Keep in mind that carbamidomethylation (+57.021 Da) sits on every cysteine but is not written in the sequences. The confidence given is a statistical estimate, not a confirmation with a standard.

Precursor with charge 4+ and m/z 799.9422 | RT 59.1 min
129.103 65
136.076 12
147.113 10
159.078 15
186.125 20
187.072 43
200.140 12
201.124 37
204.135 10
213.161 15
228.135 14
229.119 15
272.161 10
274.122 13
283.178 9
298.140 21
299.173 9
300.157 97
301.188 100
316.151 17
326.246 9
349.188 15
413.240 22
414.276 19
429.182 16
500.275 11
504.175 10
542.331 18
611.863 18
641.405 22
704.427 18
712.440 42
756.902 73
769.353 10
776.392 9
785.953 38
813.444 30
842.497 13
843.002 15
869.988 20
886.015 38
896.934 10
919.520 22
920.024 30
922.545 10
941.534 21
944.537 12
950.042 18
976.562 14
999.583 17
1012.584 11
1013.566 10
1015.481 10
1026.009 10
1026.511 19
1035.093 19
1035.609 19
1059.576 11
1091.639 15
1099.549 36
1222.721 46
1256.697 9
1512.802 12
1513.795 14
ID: DALLSWDDVLAVQSLYGKPLGGSVAVQLPGK
Assignment confidence: firm
Modified residues: none | Theoretical neutral mass: 3195.7180 Da | Error: +6.8 ppm | Matched intensity: 67% | Bond coverage: 21 of 30 | Protein match: Matrix metalloproteinase-28 (MMP28, Q9H239) | Residues: 268-298 | Observed mass: 3195.740 Da | Residues whose order the peaks leave open: D1-A2, W6-V9, G17-K18, P19-L20, G21-V24
Fragment ions:
m/z 129.103: y1-H2O
m/z 136.076: immonium Y
m/z 147.113: y1
m/z 159.078: a2
m/z 186.125: y2-H2O
m/z 187.072: b2
m/z 200.140: int. VQ-CO
m/z 201.124: int. LS
m/z 204.135: y2
m/z 213.161: int. VL
m/z 228.135: int. VQ
m/z 272.161: a3
m/z 274.122: int. SW
m/z 283.178: y3-H2O
m/z 299.173: int. AVQ
m/z 300.157: b3
m/z 301.188: y3
m/z 349.188: int. YGK
m/z 413.240: b4
m/z 414.276: y4
m/z 500.275: b5
m/z 504.175: int. SWDD
m/z 542.331: y5
m/z 611.863: y13(2+)
m/z 641.405: y6
m/z 704.427: y15(2+)
m/z 712.440: y7
m/z 785.953: y16(2+)
m/z 842.497: y17(2+)
m/z 843.002: y17(2+)+i
m/z 886.015: y18(2+)
m/z 941.534: y19-NH3(2+)
m/z 950.042: y19(2+)
m/z 999.583: y20(2+)
m/z 1012.584: y11
m/z 1015.481: b9
m/z 1035.093: y21(2+)
m/z 1091.639: y22(2+)
m/z 1222.721: y13

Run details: The sample under study is from Homo sapiens. The enzyme used for digestion was trypsin. Fragmentation was carried out by HCD.